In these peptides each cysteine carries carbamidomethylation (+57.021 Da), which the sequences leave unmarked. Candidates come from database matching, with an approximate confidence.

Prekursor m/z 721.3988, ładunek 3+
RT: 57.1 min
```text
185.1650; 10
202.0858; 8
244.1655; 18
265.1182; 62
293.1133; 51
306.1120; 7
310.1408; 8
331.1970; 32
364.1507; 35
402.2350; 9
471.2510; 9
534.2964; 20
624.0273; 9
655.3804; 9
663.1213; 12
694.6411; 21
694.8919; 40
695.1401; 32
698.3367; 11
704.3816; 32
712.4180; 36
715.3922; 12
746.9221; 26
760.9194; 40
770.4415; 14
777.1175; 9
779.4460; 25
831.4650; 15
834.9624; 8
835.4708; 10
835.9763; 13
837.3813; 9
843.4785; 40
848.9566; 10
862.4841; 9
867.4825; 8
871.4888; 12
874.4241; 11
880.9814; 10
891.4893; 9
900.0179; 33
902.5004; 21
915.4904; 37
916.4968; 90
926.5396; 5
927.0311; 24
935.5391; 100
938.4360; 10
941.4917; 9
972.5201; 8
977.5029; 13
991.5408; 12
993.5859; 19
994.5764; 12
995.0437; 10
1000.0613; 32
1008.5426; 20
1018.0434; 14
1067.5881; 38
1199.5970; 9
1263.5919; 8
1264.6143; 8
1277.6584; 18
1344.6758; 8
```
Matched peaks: a2 = 265.1182, b2 = 293.1133, y3 = 331.1970, b3 = 364.1507, y4 = 402.2350, y18^3 = 624.0273, y7 = 655.3804, parent-H2O^3 = 715.3922, y15-H2O^2 = 770.4415, y15^2 = 779.4460, y16-NH3^2 = 834.9624, y16-NH3^2 M+1 = 835.4708, y16-NH3^2 M+2 = 835.9763, y16^2 = 843.4785, b16^2 = 880.9814, y17^2 = 900.0179, b17^2 = 916.4968, y18-H2O^2 = 926.5396, y18-NH3^2 = 927.0311, y18^2 = 935.5391, y19-NH3^2 = 991.5408, y19^2 = 1000.0613, b19^2 = 1008.5426
Leading candidate: YEALQTFARTVARGPVAPSK, 0.90
Elemental formula: C97H156N28O28
Protein: Transcription factor MafK (MAFK, O60675)
Residues: 111-130
Taxon: Homo sapiens

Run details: The biological source of the sample is Homo sapiens. Conditions of this sample: strain: U2OS; treatment: hydroxyurea; time: 24 h; extract: His10-SUMO-2 conjugate purification (denaturing). The digesting enzyme was trypsin. Fragmentation = HCD.